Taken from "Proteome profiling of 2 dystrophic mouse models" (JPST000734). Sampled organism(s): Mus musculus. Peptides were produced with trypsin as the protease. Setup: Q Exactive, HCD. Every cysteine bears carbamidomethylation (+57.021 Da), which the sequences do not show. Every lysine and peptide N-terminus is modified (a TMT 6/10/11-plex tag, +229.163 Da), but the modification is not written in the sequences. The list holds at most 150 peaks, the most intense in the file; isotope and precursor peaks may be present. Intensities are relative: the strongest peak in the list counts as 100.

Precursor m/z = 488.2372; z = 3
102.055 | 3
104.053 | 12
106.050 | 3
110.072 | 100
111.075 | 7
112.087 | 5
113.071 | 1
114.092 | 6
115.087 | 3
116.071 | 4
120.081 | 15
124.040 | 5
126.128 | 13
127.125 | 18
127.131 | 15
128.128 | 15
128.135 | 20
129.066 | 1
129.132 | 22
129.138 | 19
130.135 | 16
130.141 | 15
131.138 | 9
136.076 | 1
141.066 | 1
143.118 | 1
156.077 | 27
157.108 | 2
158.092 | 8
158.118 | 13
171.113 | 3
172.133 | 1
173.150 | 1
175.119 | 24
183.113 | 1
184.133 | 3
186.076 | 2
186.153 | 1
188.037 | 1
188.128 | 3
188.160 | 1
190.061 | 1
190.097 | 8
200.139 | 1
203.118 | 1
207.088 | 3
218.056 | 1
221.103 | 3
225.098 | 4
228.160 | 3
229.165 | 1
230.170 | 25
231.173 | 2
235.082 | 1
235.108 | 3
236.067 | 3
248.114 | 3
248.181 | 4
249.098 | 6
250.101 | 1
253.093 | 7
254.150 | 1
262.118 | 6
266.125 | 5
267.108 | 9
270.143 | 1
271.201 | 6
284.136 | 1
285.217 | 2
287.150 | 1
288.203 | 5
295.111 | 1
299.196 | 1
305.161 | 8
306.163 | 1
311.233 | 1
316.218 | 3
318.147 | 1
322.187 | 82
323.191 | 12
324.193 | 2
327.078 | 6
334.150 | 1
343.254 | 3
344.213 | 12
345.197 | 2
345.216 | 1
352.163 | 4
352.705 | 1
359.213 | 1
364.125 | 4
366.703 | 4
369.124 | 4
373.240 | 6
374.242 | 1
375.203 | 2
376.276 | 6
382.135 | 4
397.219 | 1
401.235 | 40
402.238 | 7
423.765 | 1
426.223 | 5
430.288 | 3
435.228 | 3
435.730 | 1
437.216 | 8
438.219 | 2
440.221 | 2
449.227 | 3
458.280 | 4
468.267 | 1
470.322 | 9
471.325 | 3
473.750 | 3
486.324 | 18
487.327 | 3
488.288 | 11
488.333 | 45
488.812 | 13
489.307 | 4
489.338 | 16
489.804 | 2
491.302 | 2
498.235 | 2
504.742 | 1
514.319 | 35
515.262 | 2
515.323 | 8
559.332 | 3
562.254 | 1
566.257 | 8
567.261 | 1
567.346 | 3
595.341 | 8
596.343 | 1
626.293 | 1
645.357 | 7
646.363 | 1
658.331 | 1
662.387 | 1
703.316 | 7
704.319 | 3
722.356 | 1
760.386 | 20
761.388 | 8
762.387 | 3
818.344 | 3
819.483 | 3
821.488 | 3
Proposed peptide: NGLMDHEDFR (99%)
Monoisotopic mass: 1461.6874 Da | Matched intensity: 68% | Cleavages seen: 9 of 9 | Protein: Alpha-actinin-2 (Actn2, Q9JI91) | Location: 770-779 | Organism: Mus musculus | Residues whose order the peaks leave open: none
Fragment matches:
mz,ion
175.12,y1
322.19,y2
437.22,y3
566.26,y4
703.32,y5
352.16,y5(2+)
818.34,y6
344.21,b1
401.24,b2
514.32,b3
645.36,b4
760.39,b5
449.23,b6(2+)
157.11,y1-H2O
158.09,y1-NH3
305.16,y2-NH3
440.22,b6-H2O(2+)
504.74,b7-H2O(2+)
562.25,b8-H2O(2+)
316.22,a1
373.24,a2
486.32,a3
143.12,GL-CO internal
171.11,GL internal
225.10,DH-CO internal
249.10,HE-H2O internal
253.09,DH internal
267.11,HE internal
364.13,DHE-H2O internal
382.14,DHE internal
102.06,imm. E
104.05,imm. M
110.07,imm. H
112.09,imm. R-NH3
120.08,imm. F
230.17,whole tag
126.13,reporter
127.13,reporter
127.13,reporter
128.13,reporter
128.14,reporter
129.13,reporter
129.14,reporter
130.14,reporter
130.14,reporter
131.14,reporter
111.08,imm. H iso1
231.17,whole tag iso1
250.10,HE-H2O internal iso1
306.16,y2-NH3 iso1
323.19,y2 iso1
324.19,y2 iso2
345.22,b1 iso1
374.24,a2 iso1
402.24,b2 iso1
438.22,y3 iso1
487.33,a3 iso1
515.32,b3 iso1
567.26,y4 iso1
646.36,b4 iso1
704.32,y5 iso1
761.39,b5 iso1
762.39,b5 iso2